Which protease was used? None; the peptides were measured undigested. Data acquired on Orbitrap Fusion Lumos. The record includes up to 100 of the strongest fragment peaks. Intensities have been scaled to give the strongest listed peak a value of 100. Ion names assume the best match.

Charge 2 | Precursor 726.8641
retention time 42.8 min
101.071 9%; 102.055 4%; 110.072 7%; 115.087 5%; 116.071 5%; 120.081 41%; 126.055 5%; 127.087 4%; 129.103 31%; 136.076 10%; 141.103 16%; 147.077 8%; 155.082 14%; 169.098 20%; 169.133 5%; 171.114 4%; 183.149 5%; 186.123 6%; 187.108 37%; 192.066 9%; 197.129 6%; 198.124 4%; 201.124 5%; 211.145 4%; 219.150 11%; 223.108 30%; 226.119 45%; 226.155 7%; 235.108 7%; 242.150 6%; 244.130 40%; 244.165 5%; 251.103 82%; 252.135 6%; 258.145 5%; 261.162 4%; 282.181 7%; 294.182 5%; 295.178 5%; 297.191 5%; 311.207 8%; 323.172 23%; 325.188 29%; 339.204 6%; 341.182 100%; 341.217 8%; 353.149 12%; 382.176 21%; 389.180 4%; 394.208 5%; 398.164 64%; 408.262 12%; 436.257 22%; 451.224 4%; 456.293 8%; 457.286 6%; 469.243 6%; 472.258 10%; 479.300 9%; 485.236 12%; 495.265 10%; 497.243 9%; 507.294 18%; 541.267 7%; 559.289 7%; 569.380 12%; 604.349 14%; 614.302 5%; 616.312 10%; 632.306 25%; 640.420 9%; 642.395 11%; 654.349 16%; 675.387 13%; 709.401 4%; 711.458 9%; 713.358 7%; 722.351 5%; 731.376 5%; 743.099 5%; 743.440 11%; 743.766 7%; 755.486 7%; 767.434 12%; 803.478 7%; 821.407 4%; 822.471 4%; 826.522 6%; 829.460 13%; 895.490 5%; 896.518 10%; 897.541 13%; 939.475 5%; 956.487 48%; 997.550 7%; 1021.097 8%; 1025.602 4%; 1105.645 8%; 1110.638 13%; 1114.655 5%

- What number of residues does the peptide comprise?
  Length: 13 residues.

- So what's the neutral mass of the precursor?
  1451.714 Da, where the mass equals 2 times (m/z − 1.00728).

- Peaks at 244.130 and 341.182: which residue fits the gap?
  It works out to 97.052, which fits proline (P) (residue mass 97.053).

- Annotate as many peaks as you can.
  147.077: y1+, 244.130: y2+, 341.182: y3+, 485.236: y5+, 632.306: y6+, 731.376: y7+, 956.487: y9+, 251.103: b2+, 497.243: b4+, 722.351: b6+, 226.119: y2-H2O+, 323.172: y3-H2O+, 713.358: y7-H2O+, 223.108: a2+, 469.243: a4+, 252.135: int(GPP), 325.188: int(VPQ), 389.180: int(FSGP), 472.258: int(FVPQ), 559.289: int(PQVFS), 616.312: int(PQVFSG), 101.071: Q immonium, 120.081: F immonium, 136.076: Y immonium

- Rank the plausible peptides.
  - SYFVPQVFSGPPQ (confidence 99%)

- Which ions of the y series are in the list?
  y1, y2, y3, y5, y6, y7 and y9.